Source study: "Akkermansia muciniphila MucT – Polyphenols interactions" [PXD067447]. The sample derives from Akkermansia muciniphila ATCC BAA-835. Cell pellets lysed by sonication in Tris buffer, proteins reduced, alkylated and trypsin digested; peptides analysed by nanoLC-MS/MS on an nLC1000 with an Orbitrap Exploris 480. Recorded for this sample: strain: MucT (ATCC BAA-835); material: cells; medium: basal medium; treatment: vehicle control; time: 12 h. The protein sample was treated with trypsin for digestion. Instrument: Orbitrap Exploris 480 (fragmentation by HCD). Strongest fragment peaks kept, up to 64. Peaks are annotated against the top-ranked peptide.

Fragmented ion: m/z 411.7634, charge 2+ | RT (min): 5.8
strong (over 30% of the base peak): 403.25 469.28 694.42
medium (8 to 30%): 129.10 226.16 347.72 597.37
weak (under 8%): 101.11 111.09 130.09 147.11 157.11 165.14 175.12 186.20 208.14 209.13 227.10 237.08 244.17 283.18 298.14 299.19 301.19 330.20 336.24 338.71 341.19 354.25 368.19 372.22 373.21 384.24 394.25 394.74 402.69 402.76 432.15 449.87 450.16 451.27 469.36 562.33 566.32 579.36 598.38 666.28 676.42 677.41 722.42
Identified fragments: 694.42 [y7], 469.28 [y5], 403.25 [precursor-NH3++], 129.10 [y1-H2O], 347.72 [y7++], 597.37 [y6], 226.16 [b2], 579.36 [b6], 451.27 [int(PKPAG)], 676.42 [b7], 402.76 [precursor-H2O++], 244.17 [y2], 209.13 [b2-NH3], 301.19 [y3], 101.11 [a1], 338.71 [b7++], 394.25 [int(PKPA)], 147.11 [y1], 208.14 [b2-H2O], 562.33 [b6-NH3], 336.24 [b3-H2O], 130.09 [y1-NH3], 330.20 [b7-NH3++], 354.25 [b3], 283.18 [y3-H2O], 299.19 [y6++], 372.22 [y4]
Plausible peptides:
  KPKPAGPK (99%)
Modifications: none
Chemical formula: C38H67N11O9
Theoretical neutral mass: 821.5123 Da
Mass error: -0.1 ppm
Species: Akkermansia muciniphila
Order not fixed by the main ion series: none